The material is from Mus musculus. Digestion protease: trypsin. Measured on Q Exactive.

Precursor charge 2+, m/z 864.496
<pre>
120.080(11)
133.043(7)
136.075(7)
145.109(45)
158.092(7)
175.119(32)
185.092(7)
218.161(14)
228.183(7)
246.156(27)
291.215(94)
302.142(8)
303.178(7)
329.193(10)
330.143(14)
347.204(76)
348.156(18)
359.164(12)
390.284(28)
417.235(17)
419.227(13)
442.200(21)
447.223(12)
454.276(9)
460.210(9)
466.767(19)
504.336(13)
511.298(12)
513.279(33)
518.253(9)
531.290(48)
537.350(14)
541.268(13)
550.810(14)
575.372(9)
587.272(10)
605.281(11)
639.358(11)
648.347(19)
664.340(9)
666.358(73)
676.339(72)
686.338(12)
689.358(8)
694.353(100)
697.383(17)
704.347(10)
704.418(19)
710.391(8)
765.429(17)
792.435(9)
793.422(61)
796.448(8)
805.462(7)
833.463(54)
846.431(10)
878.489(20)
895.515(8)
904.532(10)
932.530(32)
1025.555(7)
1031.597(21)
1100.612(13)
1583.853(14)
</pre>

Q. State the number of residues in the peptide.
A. Peptide length = 11 residues.

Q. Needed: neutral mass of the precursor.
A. Evaluating 2 × (m/z − 1.00728) gives 1726.977 Da.

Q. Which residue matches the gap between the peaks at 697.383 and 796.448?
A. The difference is 99.065, which corresponds to valine (V), residue mass 99.068.

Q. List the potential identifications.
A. (itraq4)-SK(itraq4)AEEVVC(cam)FVK(itraq4) (confidence 90%)

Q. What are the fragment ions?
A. {"120.08": "immonium F", "133.04": "immonium C(cam)", "145.11": "cleaved tag", "291.22": "y1", "390.28": "y2", "417.24": "b5^2", "466.77": "b6^2", "504.34": "b2", "537.35": "y3", "575.37": "b3", "697.38": "y4", "704.42": "b4", "710.39": "b10-18^2", "796.45": "y5", "805.46": "a5", "833.46": "b5", "878.49": "y6-17", "895.52": "y6", "904.53": "a6", "932.53": "b6", "1031.60": "b7"}

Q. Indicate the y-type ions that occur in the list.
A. y1, y2, y3, y4, y5 and y6.